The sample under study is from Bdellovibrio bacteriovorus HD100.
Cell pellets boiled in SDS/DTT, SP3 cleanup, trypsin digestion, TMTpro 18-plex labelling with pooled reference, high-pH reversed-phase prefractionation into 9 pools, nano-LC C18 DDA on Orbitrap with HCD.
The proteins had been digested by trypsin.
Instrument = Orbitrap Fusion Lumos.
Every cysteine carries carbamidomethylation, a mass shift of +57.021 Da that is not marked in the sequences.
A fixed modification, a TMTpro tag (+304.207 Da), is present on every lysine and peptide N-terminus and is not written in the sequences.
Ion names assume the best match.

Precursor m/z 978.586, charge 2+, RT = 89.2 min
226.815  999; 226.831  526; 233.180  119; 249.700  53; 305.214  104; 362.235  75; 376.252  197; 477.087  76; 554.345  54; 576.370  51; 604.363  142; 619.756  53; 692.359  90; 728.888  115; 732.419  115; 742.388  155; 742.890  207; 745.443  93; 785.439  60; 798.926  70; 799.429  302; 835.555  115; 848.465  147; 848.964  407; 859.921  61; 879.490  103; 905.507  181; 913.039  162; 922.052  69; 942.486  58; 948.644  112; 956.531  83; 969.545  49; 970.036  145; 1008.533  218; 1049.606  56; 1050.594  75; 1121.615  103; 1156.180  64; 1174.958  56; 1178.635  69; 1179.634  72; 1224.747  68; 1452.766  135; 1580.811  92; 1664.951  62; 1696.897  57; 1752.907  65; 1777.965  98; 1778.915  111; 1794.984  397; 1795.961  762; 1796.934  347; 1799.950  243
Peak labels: y(5) at 835.555; y(6) +L at 948.644; y(8) +FE at 1224.747; b(1) +G at 362.235; b(3) +LE at 604.363; b(4) +Q at 732.419; b(5) +F at 879.490; b(6) +E at 1008.533; b(7) +L at 1121.615; b(8) +G at 1178.635; b(11)²⁺ +TLK at 913.039; a(3) at 576.370; cleaved tag at 305.214; b(8)+i at 1179.634
Proposed sequence: GLEQFELGTLKL (prob. 0.99)
Modifications: only the fixed ones; Elemental formula: C78[13C]14H152N16[15N]4O25; Monoisotopic mass: 1955.1589 Da; Protein match: Uncharacterized protein (Bd3154, Q6MIK1); Taxon: Bdellovibrio bacteriovorus; Precursor neutral mass: 1955.157 Da